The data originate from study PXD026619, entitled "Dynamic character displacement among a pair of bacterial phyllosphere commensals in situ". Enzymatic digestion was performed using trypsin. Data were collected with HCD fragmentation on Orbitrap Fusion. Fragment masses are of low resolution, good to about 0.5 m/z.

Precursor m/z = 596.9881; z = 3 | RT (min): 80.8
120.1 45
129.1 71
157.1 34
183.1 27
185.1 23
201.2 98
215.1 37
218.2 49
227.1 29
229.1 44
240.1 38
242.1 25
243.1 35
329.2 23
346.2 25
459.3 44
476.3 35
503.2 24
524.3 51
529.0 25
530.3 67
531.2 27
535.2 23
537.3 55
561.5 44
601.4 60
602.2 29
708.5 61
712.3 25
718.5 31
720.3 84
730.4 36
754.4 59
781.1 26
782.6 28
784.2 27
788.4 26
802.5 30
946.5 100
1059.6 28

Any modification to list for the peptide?
No, there is none to report.

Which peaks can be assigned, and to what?
946.5 b9+
201.2 a2+
720.3 b7+
530.3 y5+
601.4 y6+
524.3 b5+
218.2 y2+
459.3 y4+
229.1 b2+
730.4 y7+
602.2 y6+ isotope
1059.6 b10+
531.2 y5+ isotope
781.1 y15++
346.2 y3+
329.2 y3-NH3+
535.2 y10++

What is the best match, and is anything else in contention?
1. DLTGHPVPEIEAALQKA | 0.99

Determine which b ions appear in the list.
b2, b5, b7, b9 and b10.

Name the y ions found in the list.
y2, y3, y4, y5, y6, y7, y10 and y15.